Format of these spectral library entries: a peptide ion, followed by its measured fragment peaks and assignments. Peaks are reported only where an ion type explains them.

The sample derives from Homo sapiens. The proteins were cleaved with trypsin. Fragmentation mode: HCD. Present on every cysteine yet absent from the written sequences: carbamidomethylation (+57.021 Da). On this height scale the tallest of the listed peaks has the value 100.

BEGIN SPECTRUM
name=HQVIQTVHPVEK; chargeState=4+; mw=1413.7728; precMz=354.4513
m/z (Th)	norm. int.	Annotation
101.072	22	Imm-Q
110.072	86	Imm-H
129.102	27	y1-H2O
130.086	19	y1-NH3
147.113	21	y1
169.134	13	int(PV-CO)
173.129	25	int(TV-CO)
197.128	8	int(PV)
201.124	3	int(TV)
228.133	3	int(QV)
235.119	10	int(HP)
237.135	5	int(VH)
248.115	11	b2-H2O
249.098	19	b2-NH3
258.146	18	y2-H2O
266.125	62	b2
276.156	19	y2
305.170	9	y5++
320.173	3	int(TVH-H2O)
326.171	9	int(PVE)
338.184	3	int(TVH)
347.183	74	b3-H2O
365.194	100	b3
375.225	6	y3
460.255	6	y8-H2O++
460.746	8	y8-NH3++
463.232	5	int(HPVE)
472.277	65	y4
478.278	19	b4
591.326	16	y5-H2O
609.336	17	y5
END SPECTRUM
Est. probability: 0.99